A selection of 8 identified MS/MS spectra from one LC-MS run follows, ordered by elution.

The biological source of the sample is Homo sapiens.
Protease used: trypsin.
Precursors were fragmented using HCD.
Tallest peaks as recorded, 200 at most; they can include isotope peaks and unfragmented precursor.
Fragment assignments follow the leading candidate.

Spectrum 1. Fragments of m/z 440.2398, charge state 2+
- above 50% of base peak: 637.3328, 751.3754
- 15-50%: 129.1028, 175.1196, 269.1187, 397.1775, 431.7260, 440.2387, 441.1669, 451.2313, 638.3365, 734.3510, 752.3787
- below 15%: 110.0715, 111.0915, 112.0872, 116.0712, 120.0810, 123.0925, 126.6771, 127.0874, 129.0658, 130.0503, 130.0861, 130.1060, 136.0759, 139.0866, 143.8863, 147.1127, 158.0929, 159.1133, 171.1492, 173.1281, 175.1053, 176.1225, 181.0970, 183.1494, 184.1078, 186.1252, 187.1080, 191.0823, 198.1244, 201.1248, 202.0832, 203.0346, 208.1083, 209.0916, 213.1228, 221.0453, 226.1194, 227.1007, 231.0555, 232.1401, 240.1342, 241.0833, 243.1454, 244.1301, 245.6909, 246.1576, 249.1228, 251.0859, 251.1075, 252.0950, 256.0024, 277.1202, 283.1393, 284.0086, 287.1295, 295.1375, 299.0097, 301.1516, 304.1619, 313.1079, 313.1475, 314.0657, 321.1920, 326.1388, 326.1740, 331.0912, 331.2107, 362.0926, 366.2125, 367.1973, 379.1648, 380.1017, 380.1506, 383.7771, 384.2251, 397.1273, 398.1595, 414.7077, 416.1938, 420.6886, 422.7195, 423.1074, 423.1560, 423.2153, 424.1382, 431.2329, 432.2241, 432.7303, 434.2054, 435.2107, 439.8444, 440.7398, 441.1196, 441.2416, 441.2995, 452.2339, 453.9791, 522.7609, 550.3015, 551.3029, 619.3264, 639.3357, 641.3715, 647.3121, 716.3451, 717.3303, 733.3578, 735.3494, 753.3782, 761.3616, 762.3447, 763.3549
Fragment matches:
ion	m/z
y1 +R	175.1196
y2 +E	304.1619
y3 +F	451.2313
y4 +V	550.3015
y5 +S	637.3328
y6 +N	751.3754
b2 +KN	243.1454
y1-NH3	158.0929
y3-NH3	434.2054
y5-H2O	619.3264
y6-H2O	733.3578
y6-NH3	734.3510
b2-NH3	226.1194
prec-H2O(2+)	431.2329
prec-NH3(2+)	431.7260
prec(2+)	440.2387
int SV-CO	159.1133
int SV	187.1080
int NS	202.0832
int FE-CO	249.1228
int FE	277.1202
int NSV-H2O	283.1393
int NSV	301.1516
R-NH3 immonium	112.0872
F immonium	120.0810
y1 M+1	176.1225
prec-NH3(2+) M+1	432.2241
y3-NH3 M+1	435.2107
prec(2+) M+1	440.7398
prec(2+) M+2	441.2416
y3 M+1	452.2339
y4 M+1	551.3029
y5 M+1	638.3365
y5 M+2	639.3357
y6-NH3 M+1	735.3494
y6 M+1	752.3787
y6 M+2	753.3782
Match: KNSVFER
Reliability: high, 99%
Theoretical neutral mass: 878.4610 Da
Precursor error: +4.6 ppm
Taxon: Homo sapiens

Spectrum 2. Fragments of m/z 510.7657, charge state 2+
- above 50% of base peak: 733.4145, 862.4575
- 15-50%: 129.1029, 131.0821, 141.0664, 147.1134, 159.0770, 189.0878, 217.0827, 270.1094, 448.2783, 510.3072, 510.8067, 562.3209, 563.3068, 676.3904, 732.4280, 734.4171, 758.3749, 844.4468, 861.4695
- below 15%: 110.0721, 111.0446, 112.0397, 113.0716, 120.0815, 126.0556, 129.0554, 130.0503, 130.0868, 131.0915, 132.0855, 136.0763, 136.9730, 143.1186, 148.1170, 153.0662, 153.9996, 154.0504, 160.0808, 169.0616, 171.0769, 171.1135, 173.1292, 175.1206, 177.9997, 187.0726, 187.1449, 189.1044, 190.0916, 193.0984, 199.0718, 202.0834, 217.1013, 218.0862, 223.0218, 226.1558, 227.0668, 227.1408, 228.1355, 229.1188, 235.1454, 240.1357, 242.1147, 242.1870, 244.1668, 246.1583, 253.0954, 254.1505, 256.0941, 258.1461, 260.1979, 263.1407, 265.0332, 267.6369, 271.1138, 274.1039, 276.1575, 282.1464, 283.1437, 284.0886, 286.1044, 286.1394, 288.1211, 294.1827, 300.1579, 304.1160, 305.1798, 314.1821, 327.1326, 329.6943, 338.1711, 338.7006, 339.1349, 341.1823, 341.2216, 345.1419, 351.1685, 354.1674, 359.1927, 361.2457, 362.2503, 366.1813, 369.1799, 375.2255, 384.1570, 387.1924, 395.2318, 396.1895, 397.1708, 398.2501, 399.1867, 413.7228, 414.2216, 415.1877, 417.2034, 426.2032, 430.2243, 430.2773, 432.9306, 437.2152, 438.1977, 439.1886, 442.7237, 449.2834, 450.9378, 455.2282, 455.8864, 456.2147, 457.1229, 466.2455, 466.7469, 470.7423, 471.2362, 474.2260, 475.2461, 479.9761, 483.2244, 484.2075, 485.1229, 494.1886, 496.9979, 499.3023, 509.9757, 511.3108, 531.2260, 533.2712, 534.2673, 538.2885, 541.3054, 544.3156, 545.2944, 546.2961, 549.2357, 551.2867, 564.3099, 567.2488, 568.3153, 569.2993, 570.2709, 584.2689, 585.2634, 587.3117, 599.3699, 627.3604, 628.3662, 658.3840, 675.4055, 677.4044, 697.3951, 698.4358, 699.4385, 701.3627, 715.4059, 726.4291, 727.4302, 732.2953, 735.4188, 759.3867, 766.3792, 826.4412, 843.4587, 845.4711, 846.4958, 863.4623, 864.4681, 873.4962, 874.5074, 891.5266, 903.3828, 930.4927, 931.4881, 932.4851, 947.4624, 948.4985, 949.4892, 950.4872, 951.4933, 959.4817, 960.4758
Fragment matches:
ion	m/z
y1 +K	147.1134
y2 +L	260.1979
y3 +T	361.2457
y4 +S	448.2783
y5 +N[Deamidated]	563.3068
y6 +L	676.3904
y6(2+)	338.7006
y7 +G	733.4145
y8 +E	862.4575
y9 +S	949.4892
y9(2+)	475.2461
b2 +AS	159.0770
b3 +E	288.1211
b4 +G	345.1419
y1-H2O	129.1029
y1-NH3	130.0868
y2-H2O	242.1870
y5-H2O	545.2944
y6-H2O	658.3840
y6-H2O(2+)	329.6943
y7-H2O	715.4059
y8-H2O	844.4468
y9-H2O(2+)	466.2455
b2-H2O	141.0664
b3-H2O	270.1094
b4-H2O	327.1326
a2	131.0821
int GL-CO	143.1186
int EG-H2O	169.0616
int ST-H2O	171.0769
int GL	171.1135
int EG	187.0726
int ST	189.0878
int SE-H2O	199.0718
int SE	217.0827
int LN[Deamidated]	229.1188
int SEG-H2O	256.0941
int SEG	274.1039
int EGL-H2O	282.1464
int N[Deamidated]ST-H2O	286.1044
int GLN[Deamidated]	286.1394
int EGL	300.1579
int N[Deamidated]ST	304.1160
int SEGL	387.1924
y1-NH3 M+1	131.0915
a2 M+1	132.0855
y1 M+1	148.1170
b2 M+1	160.0808
int ST M+1	190.0916
int SE M+1	218.0862
b3-H2O M+1	271.1138
y3 M+1	362.2503
y4 M+1	449.2834
y9-H2O(2+) M+1	466.7469
y5-H2O M+1	546.2961
y5 M+1	564.3099
y7 M+1	734.4171
y7 M+2	735.4188
y8 M+1	863.4623
y8 M+2	864.4681
y9 M+1	950.4872
y9 M+2	951.4933
Match: ASEGLN[Deamidated]STLK
Reliability: high, 99%
Theoretical neutral mass: 1019.5135 Da
Precursor error: +3.3 ppm
Taxon: Homo sapiens

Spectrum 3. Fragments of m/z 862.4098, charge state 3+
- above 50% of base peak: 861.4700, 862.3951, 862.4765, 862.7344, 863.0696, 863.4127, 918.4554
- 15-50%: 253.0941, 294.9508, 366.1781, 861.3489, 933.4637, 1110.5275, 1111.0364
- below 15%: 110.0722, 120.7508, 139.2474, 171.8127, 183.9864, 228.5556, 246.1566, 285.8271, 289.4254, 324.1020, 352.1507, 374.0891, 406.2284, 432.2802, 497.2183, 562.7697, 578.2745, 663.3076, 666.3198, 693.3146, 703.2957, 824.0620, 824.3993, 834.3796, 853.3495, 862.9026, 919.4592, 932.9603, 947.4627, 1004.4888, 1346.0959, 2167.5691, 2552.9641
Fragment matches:
ion	m/z
y4	406.2284
y6 +GD	578.2745
y7 +N[Deamidated]	693.3146
y9 +PK	918.4554
y13(2+)	666.3198
y18(2+)	932.9603
y21(2+) +MSH	1110.5275
y23(3+) +HI	824.0620
b2 +DH	253.0941
b3 +I	366.1781
b4 +M	497.2183
b12(2+)	663.3076
b15(2+) +LND	834.3796
b18(2+) +PKN[Deamidated]	1004.4888
b6-H2O	703.2957
b6-H2O(2+)	352.1507
H immonium	110.0722
y23(3+) M+1	824.3993
y9 M+1	919.4592
y21(2+) M+1	1111.0364
Match: DHIMSHPALHDALNDPKN[Deamidated]GDSATK
Reliability: fairly high, 90%
Theoretical neutral mass: 2584.1976 Da
Precursor error: +3.8 ppm
Taxon: Homo sapiens

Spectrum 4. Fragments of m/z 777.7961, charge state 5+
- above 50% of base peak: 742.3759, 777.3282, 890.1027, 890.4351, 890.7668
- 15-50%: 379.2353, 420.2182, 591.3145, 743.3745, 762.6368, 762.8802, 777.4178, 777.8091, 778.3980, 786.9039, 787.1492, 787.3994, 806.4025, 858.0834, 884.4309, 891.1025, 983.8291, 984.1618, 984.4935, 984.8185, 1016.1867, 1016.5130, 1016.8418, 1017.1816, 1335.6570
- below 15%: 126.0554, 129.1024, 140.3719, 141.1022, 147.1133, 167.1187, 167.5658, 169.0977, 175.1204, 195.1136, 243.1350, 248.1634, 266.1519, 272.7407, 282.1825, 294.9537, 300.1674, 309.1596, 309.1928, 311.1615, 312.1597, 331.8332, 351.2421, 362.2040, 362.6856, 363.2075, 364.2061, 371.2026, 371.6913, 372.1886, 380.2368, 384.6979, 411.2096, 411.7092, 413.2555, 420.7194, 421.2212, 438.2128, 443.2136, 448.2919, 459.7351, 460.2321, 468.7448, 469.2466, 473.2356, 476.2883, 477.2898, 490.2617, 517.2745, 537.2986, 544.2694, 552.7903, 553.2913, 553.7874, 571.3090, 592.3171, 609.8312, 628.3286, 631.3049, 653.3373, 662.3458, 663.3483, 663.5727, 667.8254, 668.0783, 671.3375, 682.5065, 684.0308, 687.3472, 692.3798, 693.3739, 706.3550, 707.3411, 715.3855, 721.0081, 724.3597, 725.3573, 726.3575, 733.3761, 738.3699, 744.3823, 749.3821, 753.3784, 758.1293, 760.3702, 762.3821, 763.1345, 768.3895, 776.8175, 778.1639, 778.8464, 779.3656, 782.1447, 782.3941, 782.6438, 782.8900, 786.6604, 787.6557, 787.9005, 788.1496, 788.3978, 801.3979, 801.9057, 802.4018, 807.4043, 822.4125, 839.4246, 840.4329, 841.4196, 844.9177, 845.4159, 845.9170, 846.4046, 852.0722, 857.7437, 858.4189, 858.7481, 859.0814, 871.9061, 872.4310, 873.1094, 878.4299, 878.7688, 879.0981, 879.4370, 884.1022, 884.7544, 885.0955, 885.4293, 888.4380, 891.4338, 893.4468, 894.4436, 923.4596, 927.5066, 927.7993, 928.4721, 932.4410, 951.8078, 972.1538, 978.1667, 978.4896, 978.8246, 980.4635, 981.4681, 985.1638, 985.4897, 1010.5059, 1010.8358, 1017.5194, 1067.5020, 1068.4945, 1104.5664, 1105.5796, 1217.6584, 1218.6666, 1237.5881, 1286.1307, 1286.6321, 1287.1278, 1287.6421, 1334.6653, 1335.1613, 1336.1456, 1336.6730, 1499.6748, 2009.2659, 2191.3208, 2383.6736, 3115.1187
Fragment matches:
ion	m/z
y1 +K	147.1133
y2 +T	248.1634
y3 +N	362.2040
y4 +Q	490.2617
y5 +T	591.3145
y6 +A	662.3458
y7 +S	749.3821
y8 +G	806.4025
y9 +S	893.4468
y10 +S	980.4635
y11 +S	1067.5020
y24(2+)	1237.5881
y25(2+) +P	1286.1307
y25(3+)	857.7437
y26(2+) +P	1334.6653
y26(3+)	890.1027
y27(3+) +L	927.7993
y29(3+) +PA	983.8291
y30(3+) +P	1016.1867
b3 +NGK	300.1674
b4 +L	413.2555
b6 +EE	671.3375
b7 +A	742.3759
b7(2+)	371.6913
b8 +P	839.4246
b8(2+)	420.2182
b9(2+) +P	468.7448
b10(2+) +P	517.2745
b11 +A	1104.5664
b11(2+)	552.7903
b12 +L	1217.6584
b21(3+)	715.3855
y1-H2O	129.1024
y4-NH3	473.2356
y9-H2O(2+)	438.2128
b6-H2O	653.3373
b7-H2O	724.3597
b7-H2O(2+)	362.6856
b8-NH3	822.4125
b8-H2O(2+)	411.2096
b9-H2O(2+)	459.7351
b9-NH3(2+)	460.2321
b10-NH3	1016.5130
b11-NH3(2+)	544.2694
int AP-CO	141.1022
int PP-CO	167.1187
int AP	169.0977
int PP	195.1136
int LE	243.1350
int APP	266.1519
int PAL	282.1825
int PPAL	379.2353
int LEEA	443.2136
int PPPAL	476.2883
int PPAL M+1	380.2368
b8-H2O(2+) M+1	411.7092
b8(2+) M+1	420.7194
b8(2+) M+2	421.2212
b9(2+) M+1	469.2466
int PPPAL M+1	477.2898
b11(2+) M+1	553.2913
y5 M+1	592.3171
y6 M+1	663.3483
b7-H2O M+1	725.3573
b7-H2O M+2	726.3575
b7 M+1	743.3745
b7 M+2	744.3823
y8 M+1	807.4043
b8 M+1	840.4329
y25(3+) M+1	858.0834
y25(3+) M+2	858.4189
y25(3+) M+3	858.7481
y26(3+) M+1	890.4351
y26(3+) M+2	890.7668
y26(3+) M+3	891.1025
y9 M+1	894.4436
y10 M+1	981.4681
y29(3+) M+1	984.1618
y29(3+) M+2	984.4935
b10-NH3 M+1	1017.5194
b11 M+1	1105.5796
b12 M+1	1218.6666
y25(2+) M+1	1286.6321
y25(2+) M+2	1287.1278
y26(2+) M+1	1335.1613
y26(2+) M+2	1335.6570
Match: NGKLEEAPPPALPPPPRPVADKDTSNESSSGSATQNTK
Reliability: fairly high, 90%
Theoretical neutral mass: 3883.9188 Da
Precursor error: +6.5 ppm
Taxon: Homo sapiens

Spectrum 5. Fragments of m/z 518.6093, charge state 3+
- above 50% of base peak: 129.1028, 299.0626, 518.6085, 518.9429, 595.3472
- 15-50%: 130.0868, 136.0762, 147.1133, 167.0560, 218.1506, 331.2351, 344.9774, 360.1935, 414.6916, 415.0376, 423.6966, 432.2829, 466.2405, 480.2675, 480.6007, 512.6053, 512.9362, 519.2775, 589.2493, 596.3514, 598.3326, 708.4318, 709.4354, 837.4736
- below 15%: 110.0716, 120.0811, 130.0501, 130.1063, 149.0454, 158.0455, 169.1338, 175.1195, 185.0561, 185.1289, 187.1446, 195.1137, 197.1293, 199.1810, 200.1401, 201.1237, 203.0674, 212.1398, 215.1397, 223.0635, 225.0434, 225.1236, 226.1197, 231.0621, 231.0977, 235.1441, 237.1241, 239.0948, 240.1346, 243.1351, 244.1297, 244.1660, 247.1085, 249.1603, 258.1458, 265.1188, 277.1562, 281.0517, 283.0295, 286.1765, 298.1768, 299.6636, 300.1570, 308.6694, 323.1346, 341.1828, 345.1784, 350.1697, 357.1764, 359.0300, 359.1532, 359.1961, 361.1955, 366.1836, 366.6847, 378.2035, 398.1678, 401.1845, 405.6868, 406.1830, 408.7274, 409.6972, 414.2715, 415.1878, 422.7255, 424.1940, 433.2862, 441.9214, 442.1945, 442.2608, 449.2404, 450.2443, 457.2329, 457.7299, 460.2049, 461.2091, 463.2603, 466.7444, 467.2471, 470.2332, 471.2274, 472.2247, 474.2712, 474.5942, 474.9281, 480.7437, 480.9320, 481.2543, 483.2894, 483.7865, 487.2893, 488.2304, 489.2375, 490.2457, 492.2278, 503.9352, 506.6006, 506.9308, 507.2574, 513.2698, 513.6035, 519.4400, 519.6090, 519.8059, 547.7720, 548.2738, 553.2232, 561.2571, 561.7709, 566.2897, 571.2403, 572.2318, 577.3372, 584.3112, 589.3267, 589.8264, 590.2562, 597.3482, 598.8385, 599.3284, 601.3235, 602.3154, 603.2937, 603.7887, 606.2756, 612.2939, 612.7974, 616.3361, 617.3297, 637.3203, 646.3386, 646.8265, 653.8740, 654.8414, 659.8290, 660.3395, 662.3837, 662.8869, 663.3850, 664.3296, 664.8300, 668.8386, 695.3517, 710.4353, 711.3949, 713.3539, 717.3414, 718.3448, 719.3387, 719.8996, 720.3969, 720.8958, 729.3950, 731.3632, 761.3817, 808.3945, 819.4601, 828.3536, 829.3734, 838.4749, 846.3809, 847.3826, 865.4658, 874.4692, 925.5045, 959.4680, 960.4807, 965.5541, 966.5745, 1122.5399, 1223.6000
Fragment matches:
ion	m/z
y1 +K	147.1133
y2 +A	218.1506
y3 +L	331.2351
y4 +T	432.2829
y5 +Y	595.3472
y5(2+)	298.1768
y6 +I	708.4318
y7 +E	837.4736
y8(2+) +K	483.2894
y10(2+) +TE	598.3326
y11(2+) +K	662.3837
y11(3+)	441.9214
y12(2+) +D	719.8996
y12(3+)	480.2675
b2 +N[Deamidated]D	231.0621
b3 +K	359.1532
b4 +T	460.2049
b5 +E	589.2493
b6 +K	717.3414
b7 +E	846.3809
b7(2+)	423.6966
b8 +I	959.4680
b9 +Y	1122.5399
b9(2+)	561.7709
b10(2+) +T	612.2939
b11(2+) +L	668.8386
y1-H2O	129.1028
y1-NH3	130.0868
y2-H2O	200.1401
y2-NH3	201.1237
y4-H2O	414.2715
y5-H2O	577.3372
y7-H2O	819.4601
y10-H2O(2+)	589.3267
y11-NH3(2+)	653.8740
b4-H2O	442.1945
b5-H2O	571.2403
b6-H2O(2+)	350.1697
b7-H2O(2+)	414.6916
b7-NH3(2+)	415.1878
b10-H2O(2+)	603.2937
b11-H2O(2+)	659.8290
b12-H2O(2+)	695.3517
a2	203.0674
a5	561.2571
prec-H2O(3+)	512.6053
prec-NH3(3+)	512.9362
prec(3+)	518.6085
int LA	185.1289
int TL-CO	187.1446
int TL-H2O	197.1293
int TL	215.1397
int EI-H2O	225.1236
int TE	231.0977
int YT-CO	237.1241
int EK-H2O	240.1346
int EI	243.1351
int DK	244.1297
int YT-H2O	247.1085
int IY-CO	249.1603
int EK	258.1458
int YT	265.1188
int IY	277.1562
int TLA	286.1765
int KTE-H2O	341.1828
int DKT	345.1784
int KTE	359.1961
int IYT-H2O	360.1935
int IYT	378.2035
int YTLA	449.2404
int KTEK	487.2893
Y immonium	136.0762
y1-H2O M+1	130.1063
int IYT-H2O M+1	361.1955
b7(2+) M+1	424.1940
y4 M+1	433.2862
int YTLA M+1	450.2443
b4 M+1	461.2091
y12(3+) M+1	480.6007
y12(3+) M+2	480.9320
y8(2+) M+1	483.7865
prec-NH3(3+) M+1	513.2698
prec-NH3(3+) M+2	513.6035
prec(3+) M+1	518.9429
prec(3+) M+2	519.2775
prec(3+) M+3	519.6090
y10-H2O(2+) M+1	589.8264
b5 M+1	590.2562
y5 M+1	596.3514
y10(2+) M+1	598.8385
b10(2+) M+1	612.7974
y11(2+) M+1	662.8869
y11(2+) M+2	663.3850
y6 M+1	709.4354
y6 M+2	710.4353
b6 M+1	718.3448
y12(2+) M+1	720.3969
y12(2+) M+2	720.8958
y7 M+1	838.4749
b7 M+1	847.3826
Match: N[Deamidated]DKTEKEIYTLAK
Reliability: high, 99%
Theoretical neutral mass: 1552.7985 Da
Precursor error: +4.9 ppm
Taxon: Homo sapiens

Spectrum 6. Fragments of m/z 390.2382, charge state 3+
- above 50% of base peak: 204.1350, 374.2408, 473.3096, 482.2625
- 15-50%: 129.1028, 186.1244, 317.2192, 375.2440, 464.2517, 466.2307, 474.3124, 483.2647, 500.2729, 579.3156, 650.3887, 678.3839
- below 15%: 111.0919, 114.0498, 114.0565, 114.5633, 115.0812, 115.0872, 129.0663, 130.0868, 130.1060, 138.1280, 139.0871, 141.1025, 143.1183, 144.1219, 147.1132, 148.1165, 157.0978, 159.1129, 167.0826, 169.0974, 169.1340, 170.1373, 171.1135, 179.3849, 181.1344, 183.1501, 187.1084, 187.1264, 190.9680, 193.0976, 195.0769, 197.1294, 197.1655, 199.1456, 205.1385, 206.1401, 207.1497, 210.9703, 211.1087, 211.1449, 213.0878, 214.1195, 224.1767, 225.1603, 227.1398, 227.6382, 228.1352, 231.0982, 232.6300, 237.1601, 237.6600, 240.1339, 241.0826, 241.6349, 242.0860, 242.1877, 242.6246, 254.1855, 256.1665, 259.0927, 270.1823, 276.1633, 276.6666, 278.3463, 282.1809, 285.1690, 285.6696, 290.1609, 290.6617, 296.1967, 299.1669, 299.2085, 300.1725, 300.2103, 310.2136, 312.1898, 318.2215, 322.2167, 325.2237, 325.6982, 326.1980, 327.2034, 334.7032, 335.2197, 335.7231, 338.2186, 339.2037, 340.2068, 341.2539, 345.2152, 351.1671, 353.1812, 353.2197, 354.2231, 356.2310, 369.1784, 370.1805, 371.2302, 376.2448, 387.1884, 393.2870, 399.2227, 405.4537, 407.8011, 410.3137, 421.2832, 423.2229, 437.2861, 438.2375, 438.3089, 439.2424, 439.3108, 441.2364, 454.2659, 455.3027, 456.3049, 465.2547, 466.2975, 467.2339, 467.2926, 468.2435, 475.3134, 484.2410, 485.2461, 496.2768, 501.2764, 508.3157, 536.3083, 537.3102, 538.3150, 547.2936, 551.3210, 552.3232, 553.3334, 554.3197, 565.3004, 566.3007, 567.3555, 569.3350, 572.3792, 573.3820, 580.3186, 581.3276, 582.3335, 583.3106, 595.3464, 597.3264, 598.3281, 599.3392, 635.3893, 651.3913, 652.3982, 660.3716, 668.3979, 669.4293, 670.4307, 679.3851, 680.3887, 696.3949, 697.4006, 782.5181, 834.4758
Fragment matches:
ion	m/z
y1 +K	147.1132
y2 +G	204.1350
y3 +I	317.2192
y3(2+)	159.1129
y4 +G	374.2408
y5 +V	473.3096
y5(2+)	237.1601
y6 +V	572.3792
y7 +P	669.4293
y7(2+)	335.2197
y8 +L	782.5181
b2 +EE	259.0927
b3 +K	387.1884
b4 +L	500.2729
b5 +P	597.3264
b5(2+)	299.1669
b6 +V	696.3949
y1-H2O	129.1028
y1-NH3	130.0868
y2-H2O	186.1244
y2-NH3	187.1084
y3-H2O	299.2085
y4-H2O	356.2310
b2-H2O	241.0826
b3-H2O	369.1784
b4-H2O	482.2625
b4-H2O(2+)	241.6349
b5-H2O	579.3156
b5-H2O(2+)	290.1609
b6-H2O	678.3839
b8-H2O	834.4758
a2	231.0982
a5	569.3350
a6	668.3979
int GI-CO	143.1183
int VG	157.0978
int PV-CO	169.1340
int GI	171.1135
int LP-CO	183.1501
int PV	197.1294
int VV	199.1456
int LP	211.1449
int GIG	228.1352
int KL	242.1877
int VVG	256.1665
int VGI	270.1823
int PVV	296.1967
int LPV	310.2136
int VGIG	327.2034
int PVVG	353.2197
int EKL	371.2302
int KLPV	438.3089
y1-H2O M+1	130.1060
int GI-CO M+1	144.1219
y1 M+1	148.1165
int PV-CO M+1	170.1373
y2-H2O M+1	187.1264
y2 M+1	205.1385
y2 M+2	206.1401
y5(2+) M+1	237.6600
b2-H2O M+1	242.0860
b5-H2O(2+) M+1	290.6617
y3-H2O M+1	300.2103
y3 M+1	318.2215
y7(2+) M+1	335.7231
int PVVG M+1	354.2231
b3-H2O M+1	370.1805
y4 M+1	375.2440
y4 M+2	376.2448
int KLPV M+1	439.3108
y5 M+1	474.3124
y5 M+2	475.3134
b4-H2O M+1	483.2647
b4 M+1	501.2764
y6 M+1	573.3820
b5-H2O M+1	580.3186
b5 M+1	598.3281
y7 M+1	670.4307
b6-H2O M+1	679.3851
b6-H2O M+2	680.3887
b6 M+1	697.4006
Match: EEKLPVVGIGK
Reliability: high, 99%
Theoretical neutral mass: 1167.6863 Da
Precursor error: +5.5 ppm
Taxon: Homo sapiens

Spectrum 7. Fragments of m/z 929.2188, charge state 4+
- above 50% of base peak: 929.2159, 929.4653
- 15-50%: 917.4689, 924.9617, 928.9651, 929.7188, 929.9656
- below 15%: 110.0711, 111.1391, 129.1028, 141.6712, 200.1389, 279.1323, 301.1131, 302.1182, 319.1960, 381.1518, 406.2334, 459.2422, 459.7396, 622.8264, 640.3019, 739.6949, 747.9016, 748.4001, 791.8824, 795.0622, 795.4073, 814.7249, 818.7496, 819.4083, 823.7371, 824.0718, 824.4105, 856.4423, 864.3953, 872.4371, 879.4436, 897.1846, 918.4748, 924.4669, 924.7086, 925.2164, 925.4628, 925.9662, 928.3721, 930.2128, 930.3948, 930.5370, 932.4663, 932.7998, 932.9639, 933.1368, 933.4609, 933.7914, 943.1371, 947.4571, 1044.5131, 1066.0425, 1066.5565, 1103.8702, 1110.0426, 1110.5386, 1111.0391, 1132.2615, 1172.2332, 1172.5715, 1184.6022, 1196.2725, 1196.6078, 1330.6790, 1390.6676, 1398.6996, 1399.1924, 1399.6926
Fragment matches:
ion	m/z
y3 +ATK	319.1960
y4 +S	406.2334
y9	917.4689
y9(2+)	459.2422
y13	1330.6790
y15(2+) +HD	791.8824
y18(2+) +PAL	932.4663
y20(2+) +SH	1044.5131
y21(2+) +M	1110.0426
y23(3+) +HI	823.7371
b2 +KA	200.1389
b12(2+)	622.8264
b14(2+) +HI	747.9016
b20(2+)	1066.0425
b22(3+) +HD	795.0622
b23(3+) +A	818.7496
b24(3+) +L	856.4423
b26(2+) +ND	1398.6996
y1-H2O	129.1028
prec-H2O(4+)	924.4669
prec-NH3(4+)	924.7086
prec(4+)	928.9651
H immonium	110.0711
y9(2+) M+1	459.7396
b14(2+) M+1	748.4001
y23(3+) M+1	824.0718
y23(3+) M+2	824.4105
y9 M+1	918.4748
prec-NH3(4+) M+1	924.9617
prec-NH3(4+) M+2	925.2164
prec-NH3(4+) M+3	925.4628
prec(4+) M+1	929.2159
prec(4+) M+2	929.4653
prec(4+) M+3	929.7188
y18(2+) M+1	932.9639
y18(2+) M+2	933.4609
y21(2+) M+1	1110.5386
y21(2+) M+2	1111.0391
b26(2+) M+1	1399.1924
b26(2+) M+2	1399.6926
Match: KASEGLNSTLKDHIMSHPALHDALNDPKNGDSATK as its M+1 isotope
Reliability: fairly high, 90%
Theoretical neutral mass: 3711.8275 Da
Taxon: Homo sapiens

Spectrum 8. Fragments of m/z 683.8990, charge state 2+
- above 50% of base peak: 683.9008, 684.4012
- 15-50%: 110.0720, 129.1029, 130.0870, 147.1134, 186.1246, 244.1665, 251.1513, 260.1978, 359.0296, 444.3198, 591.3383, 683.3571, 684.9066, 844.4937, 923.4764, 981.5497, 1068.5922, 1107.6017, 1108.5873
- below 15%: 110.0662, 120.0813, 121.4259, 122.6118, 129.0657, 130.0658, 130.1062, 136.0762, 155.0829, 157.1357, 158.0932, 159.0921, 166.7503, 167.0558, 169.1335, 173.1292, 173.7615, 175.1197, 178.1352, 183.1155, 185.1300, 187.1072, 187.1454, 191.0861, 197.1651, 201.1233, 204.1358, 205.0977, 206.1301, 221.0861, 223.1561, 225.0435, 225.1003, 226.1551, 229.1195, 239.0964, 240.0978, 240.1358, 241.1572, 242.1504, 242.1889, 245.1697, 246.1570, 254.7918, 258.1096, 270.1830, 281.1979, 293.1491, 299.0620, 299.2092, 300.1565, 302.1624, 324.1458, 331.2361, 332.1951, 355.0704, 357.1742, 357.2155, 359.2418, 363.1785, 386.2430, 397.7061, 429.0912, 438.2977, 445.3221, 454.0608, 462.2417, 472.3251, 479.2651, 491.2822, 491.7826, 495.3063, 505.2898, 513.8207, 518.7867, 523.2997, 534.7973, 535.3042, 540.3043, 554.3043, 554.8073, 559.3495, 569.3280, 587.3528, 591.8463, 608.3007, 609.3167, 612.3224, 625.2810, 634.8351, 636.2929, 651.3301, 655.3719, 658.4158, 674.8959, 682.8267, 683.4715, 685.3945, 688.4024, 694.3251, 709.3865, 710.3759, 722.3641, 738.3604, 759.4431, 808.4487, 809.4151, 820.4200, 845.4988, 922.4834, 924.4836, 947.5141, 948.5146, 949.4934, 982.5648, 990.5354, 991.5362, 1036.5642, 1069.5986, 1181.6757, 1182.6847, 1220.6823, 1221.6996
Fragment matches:
ion	m/z
y1 +K	147.1134
y2 +L	260.1978
y3 +A	331.2361
y4 +I	444.3198
y5 +D	559.3495
y6 +V	658.4158
y7 +W	844.4937
y8 +H	981.5497
y8(2+)	491.2822
y9 +S	1068.5922
y9(2+)	534.7973
y10 +L	1181.6757
y10(2+)	591.3383
b2 +GK	186.1246
b3 +L	299.2092
b4 +S	386.2430
b5 +H	523.2997
b6 +W	709.3865
b7 +V	808.4487
b8 +D	923.4764
b8(2+)	462.2417
b9 +I	1036.5642
b9(2+)	518.7867
b10 +A	1107.6017
b10(2+)	554.3043
b11 +L	1220.6823
y1-H2O	129.1029
y1-NH3	130.0870
y2-H2O	242.1889
b3-H2O	281.1979
b5-H2O	505.2898
a5	495.3063
prec-H2O(2+)	674.8959
prec(2+)	683.9008
int IA-CO	157.1357
int LS-CO	173.1292
int LS-H2O	183.1155
int IA	185.1300
int LS	201.1233
int SH	225.1003
int DI	229.1195
int DIA	300.1565
int HW	324.1458
H immonium	110.0720
W immonium	159.0921
y1-H2O M+1	130.1062
y4 M+1	445.3221
y8(2+) M+1	491.7826
y9(2+) M+1	535.3042
b10(2+) M+1	554.8073
prec(2+) M+1	684.4012
prec(2+) M+2	684.9066
y7 M+1	845.4988
b8 M+1	924.4836
y9 M+1	1069.5986
y10 M+1	1182.6847
Match: GKLSHWVDIALK
Reliability: high, 99%
Theoretical neutral mass: 1365.7769 Da
Precursor error: +4.8 ppm
Taxon: Homo sapiens